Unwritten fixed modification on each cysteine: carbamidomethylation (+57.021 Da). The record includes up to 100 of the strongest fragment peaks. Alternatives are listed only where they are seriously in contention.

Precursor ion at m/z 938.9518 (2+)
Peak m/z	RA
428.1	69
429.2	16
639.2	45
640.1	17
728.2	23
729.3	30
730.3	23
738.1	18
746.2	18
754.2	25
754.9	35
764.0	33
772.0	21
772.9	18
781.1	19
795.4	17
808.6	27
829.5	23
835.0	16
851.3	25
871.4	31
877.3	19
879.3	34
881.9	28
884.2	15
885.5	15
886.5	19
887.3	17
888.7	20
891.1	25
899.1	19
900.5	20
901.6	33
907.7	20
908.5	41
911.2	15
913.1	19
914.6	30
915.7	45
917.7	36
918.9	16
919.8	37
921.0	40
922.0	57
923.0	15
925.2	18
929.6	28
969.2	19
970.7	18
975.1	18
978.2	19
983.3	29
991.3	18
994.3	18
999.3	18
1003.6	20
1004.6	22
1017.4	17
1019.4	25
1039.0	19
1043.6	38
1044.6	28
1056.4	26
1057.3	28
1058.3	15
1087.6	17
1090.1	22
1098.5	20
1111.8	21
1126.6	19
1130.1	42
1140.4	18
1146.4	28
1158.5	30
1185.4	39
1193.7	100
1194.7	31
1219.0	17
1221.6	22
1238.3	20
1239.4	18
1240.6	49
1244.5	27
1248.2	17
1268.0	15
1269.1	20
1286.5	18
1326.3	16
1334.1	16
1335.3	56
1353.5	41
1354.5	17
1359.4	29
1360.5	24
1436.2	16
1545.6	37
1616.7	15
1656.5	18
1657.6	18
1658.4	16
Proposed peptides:
1. LFAWDNFNMVTYDIK | 90%
Modifications: none
Molecular formula: C89H125N19O24S
Calculated monoisotopic mass: 1875.8866 Da
Error: +1.3 ppm
Backbone bonds with an ion: 7 of 14
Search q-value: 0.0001
Order not fixed by the main ion series: L1-F2, N6-F7, N8-M9, T11-K15
Fragment assignments:
639.2: y5
640.1: y5 M+1
729.3: b6-H2O
738.1: y6
851.3: y7-H2O
877.3: b7-NH3
983.3: y8
991.3: b8-NH3
1238.3: b10
1239.4: b10 M+1
1244.5: y10
1359.4: y11
1360.5: y11 M+1
1545.6: y12
1616.7: y13

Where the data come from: Proteolysis was carried out with trypsin. Fragmentation = CID. Fragment m/z values are accurate only to about 0.5.